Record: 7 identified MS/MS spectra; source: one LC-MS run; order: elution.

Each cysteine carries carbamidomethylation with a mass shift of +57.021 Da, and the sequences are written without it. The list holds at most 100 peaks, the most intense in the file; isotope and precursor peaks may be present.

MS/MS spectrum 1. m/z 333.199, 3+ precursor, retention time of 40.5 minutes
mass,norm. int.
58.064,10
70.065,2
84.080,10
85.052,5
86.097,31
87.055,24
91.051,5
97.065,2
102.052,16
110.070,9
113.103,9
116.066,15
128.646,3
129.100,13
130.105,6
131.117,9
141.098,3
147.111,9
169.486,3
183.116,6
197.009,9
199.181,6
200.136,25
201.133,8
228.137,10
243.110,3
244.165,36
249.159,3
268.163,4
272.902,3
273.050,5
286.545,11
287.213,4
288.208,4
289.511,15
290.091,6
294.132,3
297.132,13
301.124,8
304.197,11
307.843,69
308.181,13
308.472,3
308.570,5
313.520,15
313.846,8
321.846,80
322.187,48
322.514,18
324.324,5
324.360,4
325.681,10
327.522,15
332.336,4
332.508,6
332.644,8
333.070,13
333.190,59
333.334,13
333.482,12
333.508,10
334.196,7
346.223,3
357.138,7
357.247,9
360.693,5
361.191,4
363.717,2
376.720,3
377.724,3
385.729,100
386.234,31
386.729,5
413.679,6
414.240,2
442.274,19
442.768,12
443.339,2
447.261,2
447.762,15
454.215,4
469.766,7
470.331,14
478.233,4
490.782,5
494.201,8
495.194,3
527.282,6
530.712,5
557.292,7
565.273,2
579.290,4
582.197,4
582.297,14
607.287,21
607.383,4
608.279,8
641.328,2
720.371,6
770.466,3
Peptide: NLYHIIPK (very high, 99%)
PTMs: none
Theoretical neutral mass: 996.5757 Da
Cleavages seen: 7 of 7
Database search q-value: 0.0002
Peak identities:
m/z 70.065: imm(P)
m/z 84.080: imm(K-17)
m/z 86.097: imm(L/I)
m/z 87.055: a1
m/z 110.070: imm(H)
m/z 129.100: y1-18
m/z 147.111: y1
m/z 200.136: a2
m/z 228.137: b2
m/z 244.165: y2
m/z 304.197: y5(2+)
m/z 327.522: parent-17(3+)
m/z 357.247: y3
m/z 385.729: y6(2+)
m/z 386.234: y6(2+)+i
m/z 442.274: y7(2+)
m/z 470.331: y4
m/z 607.383: y5
m/z 641.328: b5
m/z 770.466: y6

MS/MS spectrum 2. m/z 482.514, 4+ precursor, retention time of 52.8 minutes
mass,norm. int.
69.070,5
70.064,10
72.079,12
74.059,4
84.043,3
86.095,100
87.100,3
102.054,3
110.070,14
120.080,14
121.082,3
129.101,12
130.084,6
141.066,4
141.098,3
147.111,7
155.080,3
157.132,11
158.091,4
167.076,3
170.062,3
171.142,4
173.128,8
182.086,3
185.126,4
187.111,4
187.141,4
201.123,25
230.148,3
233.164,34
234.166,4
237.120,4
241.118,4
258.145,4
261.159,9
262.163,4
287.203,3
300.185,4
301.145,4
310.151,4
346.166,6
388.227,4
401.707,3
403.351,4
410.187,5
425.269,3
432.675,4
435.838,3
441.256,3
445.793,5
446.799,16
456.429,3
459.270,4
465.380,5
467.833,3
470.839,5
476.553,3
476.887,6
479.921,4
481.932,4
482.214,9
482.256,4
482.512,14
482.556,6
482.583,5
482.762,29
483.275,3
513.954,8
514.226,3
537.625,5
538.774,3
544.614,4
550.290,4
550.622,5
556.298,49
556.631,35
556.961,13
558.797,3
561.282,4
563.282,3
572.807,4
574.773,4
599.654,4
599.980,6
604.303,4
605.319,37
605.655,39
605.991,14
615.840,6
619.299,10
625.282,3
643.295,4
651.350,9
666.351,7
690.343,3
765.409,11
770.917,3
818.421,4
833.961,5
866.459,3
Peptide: IFGATHAINALKEDAVEK (very high, 99%)
PTMs: none
Theoretical neutral mass: 1926.0211 Da
Cleavages seen: 8 of 17
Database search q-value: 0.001
Peak identities:
m/z 72.079: imm(V)
m/z 74.059: y1(2+)
m/z 84.043: imm(E-18)
m/z 86.095: imm(L/I)
m/z 87.100: imm(L/I)+i
m/z 102.054: imm(E)
m/z 110.070: imm(H)
m/z 120.080: imm(F)
m/z 129.101: y1-18
m/z 130.084: y1-17
m/z 147.111: y1
m/z 157.132: internal AI-28
m/z 185.126: internal AI
m/z 233.164: a2
m/z 234.166: a2+i
m/z 258.145: y2-18
m/z 261.159: b2
m/z 310.151: internal ATH
m/z 479.921: y13(3+)
m/z 482.512: parent(4+)
m/z 482.762: parent(4+)+i
m/z 550.290: y10-17(2+)
m/z 556.298: y16(3+)
m/z 556.631: y16(3+)+i
m/z 556.961: y16(3+)+2i
m/z 558.797: y10(2+)
m/z 561.282: y5
m/z 605.319: y17(3+)
m/z 605.655: y17(3+)+i
m/z 605.991: y17(3+)+2i
m/z 690.343: y6
m/z 818.421: y7

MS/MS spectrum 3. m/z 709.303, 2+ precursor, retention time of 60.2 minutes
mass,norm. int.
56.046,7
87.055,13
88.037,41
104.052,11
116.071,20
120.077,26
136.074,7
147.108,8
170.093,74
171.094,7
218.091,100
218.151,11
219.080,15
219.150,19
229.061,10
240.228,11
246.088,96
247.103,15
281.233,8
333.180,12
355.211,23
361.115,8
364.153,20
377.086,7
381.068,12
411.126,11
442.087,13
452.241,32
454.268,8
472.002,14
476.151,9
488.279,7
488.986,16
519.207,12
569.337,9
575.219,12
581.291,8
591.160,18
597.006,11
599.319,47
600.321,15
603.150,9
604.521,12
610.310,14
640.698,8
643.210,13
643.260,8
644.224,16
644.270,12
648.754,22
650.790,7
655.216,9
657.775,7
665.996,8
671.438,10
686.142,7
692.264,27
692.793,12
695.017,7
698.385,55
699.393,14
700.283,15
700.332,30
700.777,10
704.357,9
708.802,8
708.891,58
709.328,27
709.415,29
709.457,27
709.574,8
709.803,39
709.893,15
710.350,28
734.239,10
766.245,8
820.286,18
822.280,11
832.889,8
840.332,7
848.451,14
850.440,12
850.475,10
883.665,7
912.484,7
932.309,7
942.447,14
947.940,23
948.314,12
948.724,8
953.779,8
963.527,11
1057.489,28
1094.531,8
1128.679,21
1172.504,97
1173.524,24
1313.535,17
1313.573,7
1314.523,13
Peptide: NMDDDEVFSFAK (very high, 99%)
PTMs: none
Theoretical neutral mass: 1416.5867 Da
Cleavages seen: 8 of 11
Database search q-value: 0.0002
Peak identities:
m/z 87.055: a1
m/z 104.052: imm(M)
m/z 218.091: a2
m/z 218.151: y2
m/z 229.061: b2-17
m/z 246.088: b2
m/z 361.115: b3
m/z 452.241: y4
m/z 476.151: b4
m/z 591.160: b5
m/z 599.319: y5
m/z 600.321: y5+i
m/z 643.260: y11-18(2+)
m/z 698.385: y6
m/z 699.393: y6+i
m/z 700.283: parent-18(2+)
m/z 942.447: y8
m/z 1057.489: y9
m/z 1172.504: y10

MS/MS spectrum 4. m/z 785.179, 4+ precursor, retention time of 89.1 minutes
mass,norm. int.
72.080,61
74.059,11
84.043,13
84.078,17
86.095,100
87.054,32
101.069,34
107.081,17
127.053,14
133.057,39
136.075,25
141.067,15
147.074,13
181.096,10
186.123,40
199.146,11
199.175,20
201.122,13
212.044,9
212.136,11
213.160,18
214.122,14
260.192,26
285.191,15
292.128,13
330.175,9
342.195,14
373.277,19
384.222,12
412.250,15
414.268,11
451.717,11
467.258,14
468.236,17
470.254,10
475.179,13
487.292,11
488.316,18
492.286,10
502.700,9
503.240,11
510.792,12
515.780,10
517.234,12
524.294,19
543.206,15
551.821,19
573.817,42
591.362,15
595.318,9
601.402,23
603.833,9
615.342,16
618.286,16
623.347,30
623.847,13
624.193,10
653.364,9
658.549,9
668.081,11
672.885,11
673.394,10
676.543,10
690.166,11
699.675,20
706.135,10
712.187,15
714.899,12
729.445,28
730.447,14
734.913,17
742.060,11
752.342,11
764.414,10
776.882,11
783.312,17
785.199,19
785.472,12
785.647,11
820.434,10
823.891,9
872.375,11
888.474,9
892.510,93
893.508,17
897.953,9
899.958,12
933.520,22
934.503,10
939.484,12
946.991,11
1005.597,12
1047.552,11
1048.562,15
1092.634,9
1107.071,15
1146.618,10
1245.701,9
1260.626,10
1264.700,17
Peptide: LQHLVGDGINVVVIDSSQGNSIYQIDLIK (very high, 99%)
PTMs: none
Theoretical neutral mass: 3136.6768 Da
Cleavages seen: 18 of 28
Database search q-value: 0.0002
Peak identities:
m/z 72.080: imm(V)
m/z 74.059: y1(2+)
m/z 84.043: imm(Q-17)
m/z 86.095: imm(L/I)
m/z 87.054: imm(N)
m/z 101.069: imm(Q)
m/z 136.075: imm(Y)
m/z 201.122: internal SI
m/z 213.160: internal LV
m/z 260.192: y2
m/z 292.128: internal YQ
m/z 373.277: y3
m/z 384.222: internal GINV
m/z 412.250: internal NVVV
m/z 467.258: b9(2+)
m/z 488.316: y4
m/z 492.286: b4
m/z 515.780: b10-17(2+)
m/z 573.817: b11(2+)
m/z 591.362: b5
m/z 595.318: y10-17(2+)
m/z 601.402: y5
m/z 603.833: y10(2+)
m/z 623.347: b12(2+)
m/z 623.847: b12(2+)+i
m/z 672.885: b13(2+)
m/z 729.445: y6
m/z 730.447: y6+i
m/z 820.434: b8
m/z 888.474: y16-18(2+)
m/z 892.510: y7
m/z 893.508: y7+i
m/z 933.520: b9
m/z 946.991: y17(2+)
m/z 1005.597: y8
m/z 1047.552: b10
m/z 1092.634: y9
m/z 1146.618: b11
m/z 1245.701: b12
m/z 1260.626: b24-17(2+)

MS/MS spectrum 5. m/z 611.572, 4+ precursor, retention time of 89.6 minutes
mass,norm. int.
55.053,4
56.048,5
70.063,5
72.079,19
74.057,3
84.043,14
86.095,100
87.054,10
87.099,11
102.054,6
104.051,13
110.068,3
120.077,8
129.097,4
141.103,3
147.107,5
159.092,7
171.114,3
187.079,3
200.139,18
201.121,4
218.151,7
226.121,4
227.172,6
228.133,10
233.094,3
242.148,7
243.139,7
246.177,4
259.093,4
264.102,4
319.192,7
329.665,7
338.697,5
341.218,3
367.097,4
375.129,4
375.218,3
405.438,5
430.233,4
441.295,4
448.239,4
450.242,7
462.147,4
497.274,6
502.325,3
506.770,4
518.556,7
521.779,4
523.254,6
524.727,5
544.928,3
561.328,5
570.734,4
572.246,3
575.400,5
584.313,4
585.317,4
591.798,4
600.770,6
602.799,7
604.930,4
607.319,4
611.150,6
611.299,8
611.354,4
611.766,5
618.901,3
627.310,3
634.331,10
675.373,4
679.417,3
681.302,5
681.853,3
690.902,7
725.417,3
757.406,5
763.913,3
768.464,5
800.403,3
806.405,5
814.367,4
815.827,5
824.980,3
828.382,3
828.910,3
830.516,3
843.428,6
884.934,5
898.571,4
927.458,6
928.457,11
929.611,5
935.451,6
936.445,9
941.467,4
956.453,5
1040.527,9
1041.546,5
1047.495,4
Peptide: VFLHSDDLLLNLQEMNLETAK (very high, 99%)
PTMs: none
Theoretical neutral mass: 2442.2465 Da
Cleavages seen: 12 of 20
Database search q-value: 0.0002
Peak identities:
m/z 72.079: imm(V)
m/z 84.043: imm(E-18)
m/z 86.095: imm(L/I)
m/z 87.054: imm(N)
m/z 87.099: imm(L/I)+i
m/z 102.054: imm(E)
m/z 104.051: imm(M)
m/z 110.068: imm(H)
m/z 200.139: y2-18
m/z 201.121: y2-17
m/z 218.151: y2
m/z 319.192: y3
m/z 341.218: internal LLN
m/z 375.129: internal EMN
m/z 430.233: y4-18
m/z 448.239: y4
m/z 523.254: y9-18(2+)
m/z 561.328: y5
m/z 584.313: b5
m/z 607.319: parent-17(4+)
m/z 634.331: b11(2+)
m/z 675.373: y6
m/z 806.405: y7
m/z 814.367: b7
m/z 884.934: b15(2+)
m/z 927.458: b8
m/z 935.451: y8
m/z 1040.527: b9

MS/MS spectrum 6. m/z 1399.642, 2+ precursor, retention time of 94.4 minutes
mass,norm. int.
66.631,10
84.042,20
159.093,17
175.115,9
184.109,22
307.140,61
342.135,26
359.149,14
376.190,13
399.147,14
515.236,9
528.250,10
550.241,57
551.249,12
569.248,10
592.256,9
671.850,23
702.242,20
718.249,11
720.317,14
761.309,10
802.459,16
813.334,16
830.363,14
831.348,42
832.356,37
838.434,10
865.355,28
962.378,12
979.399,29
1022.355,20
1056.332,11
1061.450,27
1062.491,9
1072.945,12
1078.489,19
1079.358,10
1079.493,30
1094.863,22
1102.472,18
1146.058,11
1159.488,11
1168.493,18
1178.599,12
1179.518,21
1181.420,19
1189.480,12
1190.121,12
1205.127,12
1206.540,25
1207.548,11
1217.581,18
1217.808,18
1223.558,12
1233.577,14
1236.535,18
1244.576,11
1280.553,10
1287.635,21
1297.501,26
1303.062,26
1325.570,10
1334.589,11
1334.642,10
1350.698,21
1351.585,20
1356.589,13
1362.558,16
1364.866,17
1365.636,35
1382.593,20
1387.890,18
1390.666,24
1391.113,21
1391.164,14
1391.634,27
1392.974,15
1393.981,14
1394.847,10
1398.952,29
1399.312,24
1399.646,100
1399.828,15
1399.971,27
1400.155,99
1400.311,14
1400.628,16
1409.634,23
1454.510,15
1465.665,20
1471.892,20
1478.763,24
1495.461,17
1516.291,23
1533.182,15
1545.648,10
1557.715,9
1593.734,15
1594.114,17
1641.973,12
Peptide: QTEIDNFMVQQLDGTVNEWGWCK (very high, 99%)
PTMs: only the fixed ones
Theoretical neutral mass: 2797.2476 Da
Cleavages seen: 11 of 22
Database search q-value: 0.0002
Peak identities:
m/z 84.042: imm(E-18)
m/z 159.093: imm(W)
m/z 307.140: y2
m/z 342.135: b3-17
m/z 359.149: b3
m/z 550.241: y4
m/z 551.249: y4+i
m/z 569.248: b5-18
m/z 830.363: b7-18
m/z 831.348: b7-17
m/z 832.356: b7-17+i
m/z 865.355: y6
m/z 962.378: b8-17
m/z 979.399: b8
m/z 1061.450: b9-17
m/z 1078.489: b9
m/z 1179.518: y9
m/z 1206.540: b10
m/z 1207.548: b10+i
m/z 1236.535: y10
m/z 1334.589: b11
m/z 1351.585: y11
m/z 1391.113: parent-17(2+)
m/z 1545.648: b13-17

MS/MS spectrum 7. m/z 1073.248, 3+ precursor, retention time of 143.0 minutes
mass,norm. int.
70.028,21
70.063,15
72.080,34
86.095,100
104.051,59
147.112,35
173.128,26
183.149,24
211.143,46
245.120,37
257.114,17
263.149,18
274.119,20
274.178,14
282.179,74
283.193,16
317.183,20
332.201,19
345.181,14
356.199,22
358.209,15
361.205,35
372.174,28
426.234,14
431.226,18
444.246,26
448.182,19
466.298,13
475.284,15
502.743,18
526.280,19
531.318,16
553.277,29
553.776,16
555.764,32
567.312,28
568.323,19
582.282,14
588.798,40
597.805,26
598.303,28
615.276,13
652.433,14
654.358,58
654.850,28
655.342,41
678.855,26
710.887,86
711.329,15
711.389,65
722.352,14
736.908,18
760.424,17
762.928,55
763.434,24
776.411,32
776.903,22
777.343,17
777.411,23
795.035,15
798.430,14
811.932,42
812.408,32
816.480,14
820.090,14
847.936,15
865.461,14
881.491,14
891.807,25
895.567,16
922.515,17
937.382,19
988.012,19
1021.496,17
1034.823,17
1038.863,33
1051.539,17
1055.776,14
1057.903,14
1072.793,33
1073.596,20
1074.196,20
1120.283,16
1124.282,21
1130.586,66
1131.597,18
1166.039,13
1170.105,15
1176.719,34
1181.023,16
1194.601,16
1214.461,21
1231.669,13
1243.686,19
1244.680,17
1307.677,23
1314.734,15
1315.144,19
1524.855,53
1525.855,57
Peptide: LSGSVSSQYLTALLMAAPLALGDIEIEIVDK (high, 90%)
PTMs: none
Theoretical neutral mass: 3216.7203 Da
Cleavages seen: 10 of 30
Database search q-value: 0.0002
Peak identities:
m/z 70.063: imm(P)
m/z 72.080: imm(V)
m/z 86.095: imm(L/I)
m/z 104.051: imm(M)
m/z 147.112: y1
m/z 173.128: a2
m/z 282.179: internal APL
m/z 317.183: a4
m/z 345.181: b4
m/z 361.205: y3
m/z 372.174: internal EIE
m/z 426.234: b5-18
m/z 444.246: b5
m/z 567.312: internal PLALGD
m/z 762.928: y14(2+)
m/z 763.434: y14(2+)+i
m/z 1130.586: y10
m/z 1131.597: y10+i
m/z 1194.601: b12
m/z 1243.686: y11
m/z 1244.680: y11+i
m/z 1307.677: b13
m/z 1314.734: y12
m/z 1524.855: y14
m/z 1525.855: y14+i

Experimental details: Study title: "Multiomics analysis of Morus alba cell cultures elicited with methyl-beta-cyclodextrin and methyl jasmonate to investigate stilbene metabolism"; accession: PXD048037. The sample was sourced from Morus alba. Recorded for this sample: material: suspension culture cells; extract: total protein, phenol extraction, tryptic digest; time: 72 h. Proteolytic enzyme: trypsin. Which instrument and fragmentation? 6550 iFunnel Q-TOF LC/MS and CID.